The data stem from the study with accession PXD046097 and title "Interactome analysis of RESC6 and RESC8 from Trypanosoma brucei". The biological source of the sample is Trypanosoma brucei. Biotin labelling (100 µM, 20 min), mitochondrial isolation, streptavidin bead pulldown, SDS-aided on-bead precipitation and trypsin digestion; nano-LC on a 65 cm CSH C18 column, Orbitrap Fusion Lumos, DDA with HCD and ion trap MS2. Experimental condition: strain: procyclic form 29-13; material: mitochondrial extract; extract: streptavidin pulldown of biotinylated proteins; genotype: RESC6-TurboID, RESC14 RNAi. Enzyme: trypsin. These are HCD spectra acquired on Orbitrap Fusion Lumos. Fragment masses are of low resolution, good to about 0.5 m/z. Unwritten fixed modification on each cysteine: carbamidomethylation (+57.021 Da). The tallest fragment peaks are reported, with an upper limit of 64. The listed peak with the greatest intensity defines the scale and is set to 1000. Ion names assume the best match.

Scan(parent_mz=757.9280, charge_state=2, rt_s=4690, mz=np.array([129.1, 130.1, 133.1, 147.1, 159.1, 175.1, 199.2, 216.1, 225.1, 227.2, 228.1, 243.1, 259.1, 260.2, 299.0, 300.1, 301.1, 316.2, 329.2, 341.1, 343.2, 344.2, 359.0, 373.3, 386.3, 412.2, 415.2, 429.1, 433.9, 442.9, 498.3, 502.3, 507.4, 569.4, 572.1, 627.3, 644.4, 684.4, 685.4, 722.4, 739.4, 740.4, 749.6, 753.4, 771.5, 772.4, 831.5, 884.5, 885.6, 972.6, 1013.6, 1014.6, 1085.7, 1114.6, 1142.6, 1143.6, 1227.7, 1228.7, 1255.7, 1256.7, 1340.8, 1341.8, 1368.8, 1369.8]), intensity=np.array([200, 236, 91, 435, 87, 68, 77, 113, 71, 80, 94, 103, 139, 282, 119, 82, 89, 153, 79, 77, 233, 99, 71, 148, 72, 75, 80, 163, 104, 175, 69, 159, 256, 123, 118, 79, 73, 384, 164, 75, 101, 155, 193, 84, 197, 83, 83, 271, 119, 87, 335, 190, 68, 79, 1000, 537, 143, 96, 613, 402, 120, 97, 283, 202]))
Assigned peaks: 147.1 [y1+ +K], 260.2 [y2+ +I], 373.3 [y3+ +L], 502.3 [y4+ +E], 831.5 [y7+ +SLE], 644.4 [y11++], 228.1 [b2+ +RA], 343.2 [b3+ +D], 569.4 [b5+ +LL], 684.4 [b6+ +D], 771.5 [b7+ +S], 386.3 [b7++], 884.5 [b8+ +L], 442.9 [b8++], 1013.6 [b9+ +E], 507.4 [b9++], 1142.6 [b10+ +E], 1255.7 [b11+ +L], 1368.8 [b12+ +I], 130.1 [y1-NH3+], 753.4 [b7-H2O+], 498.3 [b9-H2O++], 1114.6 [a10+], 1227.7 [a11+], 129.1 [a1+ or y1-H2O+], 1340.8 [y12-H2O+ or a12+], 685.4 [b6+ isotope], 772.4 [b7+ isotope], 885.6 [b8+ isotope], 1014.6 [b9+ isotope], 1143.6 [b10+ isotope], 1256.7 [b11+ isotope], 1369.8 [b12+ isotope]
Plausible peptides:
1) RADLLDSLEELIK (0.99)
Mods: none
Elemental formula: C66H115N17O23
Calculated monoisotopic mass: 1513.8352 Da
Backbone bonds with an ion: 10 of 12
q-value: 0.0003
Taxon: Trypanosoma brucei
Neutral mass: 1513.841 Da
Order taken from the database: R1-A2